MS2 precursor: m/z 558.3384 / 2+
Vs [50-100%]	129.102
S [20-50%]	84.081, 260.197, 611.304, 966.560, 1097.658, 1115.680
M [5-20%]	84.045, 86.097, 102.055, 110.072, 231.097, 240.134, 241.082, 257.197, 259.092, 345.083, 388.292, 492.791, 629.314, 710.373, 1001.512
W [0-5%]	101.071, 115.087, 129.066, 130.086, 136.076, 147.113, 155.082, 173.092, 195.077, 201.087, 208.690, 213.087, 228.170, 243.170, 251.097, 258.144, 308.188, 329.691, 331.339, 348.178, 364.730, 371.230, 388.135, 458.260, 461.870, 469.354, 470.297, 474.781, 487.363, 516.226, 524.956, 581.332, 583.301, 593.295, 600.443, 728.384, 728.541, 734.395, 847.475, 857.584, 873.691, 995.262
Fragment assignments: y2 260.197; y3 388.292; y4 487.363; y5 600.443; y6 728.541; y7 857.584; b2 259.092; b3 388.135; b4 516.226; b5 629.314; b6 728.384; b8++ 492.791; y2-NH3 243.170; b2-H2O 241.082; b5-H2O 611.304; b6-H2O 710.373; b8-H2O 966.560; a1 102.055; a2 231.097; internal EKI 371.230; internal EKIV 470.297; E-H2O immonium 84.045; K-NH3 immonium 84.081; L/I immonium 86.097
Leading candidate: EEEKIVKKL
Match confidence: confident
Other candidates: none
Modified residues: none; Molecular formula: C50H90N12O16; Monoisotopic mass: 1114.6598 Da; Mass error: +2.2 ppm; Bonds covered: 7 of 8; Taxon: Homo sapiens; Measured neutral mass: 1114.662 Da; Stretches of unproven order: none

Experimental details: Derived from Homo sapiens. Sample details: material: ovarian tumor tissue; clinical group: high-grade serous ovarian carcinoma; extract: MHC class I immunoprecipitated peptides (W6/32). No protease step here; the peptides were measured undigested. Instrument for these spectra: Q Exactive HF.